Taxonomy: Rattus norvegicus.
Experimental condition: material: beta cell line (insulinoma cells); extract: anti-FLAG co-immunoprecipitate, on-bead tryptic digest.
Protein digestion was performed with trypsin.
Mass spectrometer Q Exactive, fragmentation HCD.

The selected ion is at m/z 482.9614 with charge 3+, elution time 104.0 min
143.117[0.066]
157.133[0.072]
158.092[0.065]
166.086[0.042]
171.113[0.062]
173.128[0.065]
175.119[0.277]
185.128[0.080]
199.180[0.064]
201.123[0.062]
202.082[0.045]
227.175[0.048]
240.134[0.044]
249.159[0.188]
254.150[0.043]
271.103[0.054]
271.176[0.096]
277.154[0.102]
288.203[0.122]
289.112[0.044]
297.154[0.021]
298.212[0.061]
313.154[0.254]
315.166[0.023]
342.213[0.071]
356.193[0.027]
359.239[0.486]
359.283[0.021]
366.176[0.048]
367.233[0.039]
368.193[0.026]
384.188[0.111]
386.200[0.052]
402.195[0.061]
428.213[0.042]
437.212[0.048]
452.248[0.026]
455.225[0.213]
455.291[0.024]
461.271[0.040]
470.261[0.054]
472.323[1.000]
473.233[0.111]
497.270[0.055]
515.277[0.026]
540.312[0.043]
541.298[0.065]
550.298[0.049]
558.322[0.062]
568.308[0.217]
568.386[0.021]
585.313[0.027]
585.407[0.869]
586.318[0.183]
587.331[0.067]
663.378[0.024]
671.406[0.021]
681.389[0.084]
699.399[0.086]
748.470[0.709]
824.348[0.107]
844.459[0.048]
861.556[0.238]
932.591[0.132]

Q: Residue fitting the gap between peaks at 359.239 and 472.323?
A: Spacing 113.084 -> leucine or isoleucine (L/I), residue mass 113.084.

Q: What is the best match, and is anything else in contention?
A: ISGGSLALYLLALR (high, 99%)

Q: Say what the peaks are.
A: 157.133 = int(LA-CO), 158.092 = y1-NH3, 173.128 = a2, 175.119 = y1, 185.128 = int(LA), 199.180 = int(LL-CO), 201.123 = b2, 202.082 = int(SGG), 227.175 = int(LL), 240.134 = b3-H2O, 249.159 = int(LY-CO), 271.176 = y2-NH3, 277.154 = int(LY), 288.203 = y2, 289.112 = int(SGGS), 297.154 = b4-H2O, 298.212 = int(LAL), 315.166 = b4, 342.213 = y3-NH3, 359.239 = y3, 384.188 = b5-H2O, 402.195 = b5, 461.271 = int(LALY), 472.323 = y4, 497.270 = b6-H2O, 515.277 = b6, 558.322 = a7, 568.308 = b7-H2O, 568.386 = y5-NH3, 585.407 = y5, 586.318 = b7, 671.406 = a8, 681.389 = b8-H2O, 699.399 = b8, 748.470 = y6, 844.459 = b9-H2O, 861.556 = y7, 932.591 = y8